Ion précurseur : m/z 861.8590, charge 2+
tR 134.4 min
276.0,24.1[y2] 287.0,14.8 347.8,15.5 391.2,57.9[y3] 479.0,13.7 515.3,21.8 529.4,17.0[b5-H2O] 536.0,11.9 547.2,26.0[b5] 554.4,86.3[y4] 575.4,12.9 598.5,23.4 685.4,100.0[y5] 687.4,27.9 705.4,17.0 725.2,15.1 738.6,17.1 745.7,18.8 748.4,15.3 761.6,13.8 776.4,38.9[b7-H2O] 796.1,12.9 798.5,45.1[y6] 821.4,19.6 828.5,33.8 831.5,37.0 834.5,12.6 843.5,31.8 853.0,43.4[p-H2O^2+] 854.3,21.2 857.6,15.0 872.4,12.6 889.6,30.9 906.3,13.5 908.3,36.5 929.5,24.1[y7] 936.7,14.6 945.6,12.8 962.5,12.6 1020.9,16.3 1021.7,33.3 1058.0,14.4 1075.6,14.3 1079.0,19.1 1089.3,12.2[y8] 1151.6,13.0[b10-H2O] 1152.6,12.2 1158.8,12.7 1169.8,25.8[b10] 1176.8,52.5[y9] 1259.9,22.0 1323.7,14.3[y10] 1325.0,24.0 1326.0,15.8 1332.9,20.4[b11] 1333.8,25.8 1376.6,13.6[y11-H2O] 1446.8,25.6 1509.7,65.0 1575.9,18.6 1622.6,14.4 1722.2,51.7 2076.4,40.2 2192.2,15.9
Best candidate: TLNAFSC(+57.02)MIMYDEK
Posterior probability: 0.99
Not ruled out: none
Molecular formula: C74H115N17O24S3 | Calculated monoisotopic mass: 1721.7463 Da | Explained intensity: 38% | Bonds covered: 9 of 13 | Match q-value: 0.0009 | Protein match: Carbohydrate-binding domain-containing protein (dnl_07810, A0A975B4B1) | Residues: 61-74 | Species: Desulfonema limicola | Observed mass: 1721.703 Da

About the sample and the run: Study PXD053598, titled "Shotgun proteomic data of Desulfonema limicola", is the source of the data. The analysed material came from Desulfonema limicola str. Jadebusen. Proteogenomic study of substrate-dependent catabolic and regulatory networks in the sulfate-reducing family Desulfobacteraceae. This dataset covers shotgun proteomes (soluble fraction) of Desulfonema limicola grown anaerobically with different organic substrates, here butyrate and a fatty acid mix, in biological replicates. Conditions of this sample: strain: Jadebusen; material: cells; extract: whole-cell urea/thiourea lysate, tryptic in-solution digest (shotgun). Proteins were subjected to digestion with trypsin. MS instrument: Bruker Daltonics amaZon series. Fragment tolerance: 0.5 m/z.